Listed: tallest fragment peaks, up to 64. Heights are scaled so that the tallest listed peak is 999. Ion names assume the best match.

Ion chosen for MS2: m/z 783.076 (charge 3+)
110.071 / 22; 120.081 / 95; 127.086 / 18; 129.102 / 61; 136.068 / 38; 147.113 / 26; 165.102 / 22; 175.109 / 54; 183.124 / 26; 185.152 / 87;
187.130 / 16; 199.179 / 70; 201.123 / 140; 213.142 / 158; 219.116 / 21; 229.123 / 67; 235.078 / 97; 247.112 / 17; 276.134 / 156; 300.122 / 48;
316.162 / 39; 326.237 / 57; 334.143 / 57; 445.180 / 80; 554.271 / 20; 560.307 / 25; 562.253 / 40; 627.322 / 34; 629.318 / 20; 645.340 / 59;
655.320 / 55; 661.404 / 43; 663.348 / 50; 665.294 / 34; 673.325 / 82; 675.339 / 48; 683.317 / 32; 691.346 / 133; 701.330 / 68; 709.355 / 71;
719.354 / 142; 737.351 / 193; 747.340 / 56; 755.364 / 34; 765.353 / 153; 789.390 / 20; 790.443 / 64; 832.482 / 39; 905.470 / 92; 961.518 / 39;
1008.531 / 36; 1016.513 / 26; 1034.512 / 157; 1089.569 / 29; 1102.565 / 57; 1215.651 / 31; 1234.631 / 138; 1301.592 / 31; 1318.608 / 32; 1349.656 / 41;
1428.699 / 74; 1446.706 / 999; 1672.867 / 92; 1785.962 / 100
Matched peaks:
y1+ +K: 147.113
y6+: 661.404
y7+ +E: 790.443
y8+ +D: 905.470
y9+ +E: 1034.512
y11+ +SI: 1234.631
y12+ +D: 1349.656
y13+ +P: 1446.706
y15+ +LL: 1672.867
y16+ +I: 1785.962
b2+ +DL: 229.123
b5+ +SM(ox)V: 562.253
b6+ +I: 675.339
y1-H2O+: 129.102
y9-H2O+: 1016.513
y13-H2O+: 1428.699
b4-H2O+: 445.180
a2+: 201.123
internal-M(ox)V-CO: 219.116
internal-M(ox)V: 247.112
internal-PDS: 300.122
internal-SM(ox)V: 334.143
Proposed sequence: DLSM(ox)VILLPDSIEDESTGLRK (prob. 99%)
Modified residues: oxidation on M4 | Chemical formula: C100H171N25O37S | Monoisotopic mass: 2346.1988 Da | Share of listed intensity explained: 49% | Backbone bonds with an ion: 11 of 20 | Neutral mass: 2346.206 Da

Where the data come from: The protein sample was treated with trypsin for digestion.